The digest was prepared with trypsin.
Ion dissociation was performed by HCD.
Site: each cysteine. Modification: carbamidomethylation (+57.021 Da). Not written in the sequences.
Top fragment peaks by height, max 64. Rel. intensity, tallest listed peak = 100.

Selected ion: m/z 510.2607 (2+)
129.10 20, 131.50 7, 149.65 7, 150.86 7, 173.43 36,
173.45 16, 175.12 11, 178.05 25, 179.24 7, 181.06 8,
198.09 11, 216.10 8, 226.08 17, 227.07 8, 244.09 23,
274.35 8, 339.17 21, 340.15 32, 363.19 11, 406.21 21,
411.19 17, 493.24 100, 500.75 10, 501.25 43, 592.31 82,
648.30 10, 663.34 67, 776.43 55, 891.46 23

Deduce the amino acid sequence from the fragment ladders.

A precursor at m/z 510.2607 with charge 2+ means a neutral mass of 1018.507 Da.

y series from the C-terminal end, starting value H2O + H+ (19.018):
y1 175.12: +156.10 = R
y(n) 406.21: +231.09 = unidentified residues
y(n) 493.24: +87.03 = S
y(n) 592.31: +99.07 = V
y(n) 663.34: +71.03 = A
y(n) 776.43: +113.09 = L/I
y(n) 891.46: +115.03 = D
Remaining mass between the last y ion and MH+: 128.05 = Q

The steps fix QDLAVS[231.09]R, where a mass stands for residues that they leave open. L = Leu or Ile.

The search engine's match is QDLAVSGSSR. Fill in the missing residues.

- GSS: calculated 231.086, observed 231.09
Its calculated mass is 1018.504 Da, and the precursor gives 1018.507.

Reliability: high
Fragment annotation: 493.24 -> y5; 592.31 -> y6; 663.34 -> y7; 776.43 -> y8; 501.25 -> parent-18^2; 340.15 -> b3-17; 891.46 -> y9; 244.09 -> b2; 406.21 -> y4; 339.17 -> b3-18; 411.19 -> b4-17; 226.08 -> b2-18; 175.12 -> y1; 216.10 -> a2; 227.07 -> b2-17